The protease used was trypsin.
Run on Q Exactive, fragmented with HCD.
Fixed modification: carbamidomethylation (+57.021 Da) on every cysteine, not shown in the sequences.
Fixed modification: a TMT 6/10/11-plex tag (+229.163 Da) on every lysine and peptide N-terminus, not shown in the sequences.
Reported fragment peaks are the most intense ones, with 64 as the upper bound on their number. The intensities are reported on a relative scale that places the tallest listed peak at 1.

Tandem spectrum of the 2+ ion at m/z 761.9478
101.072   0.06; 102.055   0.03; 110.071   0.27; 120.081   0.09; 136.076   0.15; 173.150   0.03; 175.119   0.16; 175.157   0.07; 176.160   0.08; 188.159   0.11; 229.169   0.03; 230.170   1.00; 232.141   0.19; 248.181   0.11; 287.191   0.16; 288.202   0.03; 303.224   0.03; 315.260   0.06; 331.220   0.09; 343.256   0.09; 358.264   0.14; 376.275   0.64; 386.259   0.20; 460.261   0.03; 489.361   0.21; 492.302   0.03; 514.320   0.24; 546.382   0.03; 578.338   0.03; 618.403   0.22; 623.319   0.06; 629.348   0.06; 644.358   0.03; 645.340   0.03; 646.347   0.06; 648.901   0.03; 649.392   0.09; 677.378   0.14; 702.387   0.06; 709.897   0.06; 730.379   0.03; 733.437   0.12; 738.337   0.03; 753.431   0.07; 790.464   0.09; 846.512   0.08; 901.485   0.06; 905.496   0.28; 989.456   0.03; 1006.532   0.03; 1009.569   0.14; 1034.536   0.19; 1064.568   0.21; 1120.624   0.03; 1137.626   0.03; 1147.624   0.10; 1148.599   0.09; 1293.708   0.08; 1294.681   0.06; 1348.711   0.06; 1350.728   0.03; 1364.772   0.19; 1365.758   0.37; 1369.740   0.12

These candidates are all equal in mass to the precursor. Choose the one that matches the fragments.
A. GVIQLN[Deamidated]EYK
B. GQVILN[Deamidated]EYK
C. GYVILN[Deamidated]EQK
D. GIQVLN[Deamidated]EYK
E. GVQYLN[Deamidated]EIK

E, which is GVQYLN[Deamidated]EIK. Count of matched b and y ions: 5 for A, 5 for B, 3 for C, 3 for D and 15 for E.

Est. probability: 0.99
Assignments: imm Q = 101.072, imm E = 102.055, imm Y = 136.076, cleaved tag = 230.170, b1 = 287.191, a2 = 358.264, y1 = 376.275, b2 = 386.259, y2 = 489.361, b3 = 514.320, y3 = 618.403, b4 = 677.378, y4 = 733.437, precursor-NH3++ = 753.431, b5 = 790.464, y5 = 846.512, b6 = 905.496, y6 = 1009.569, b7 = 1034.536, y7-NH3 = 1120.624, y7 = 1137.626, b8 = 1147.624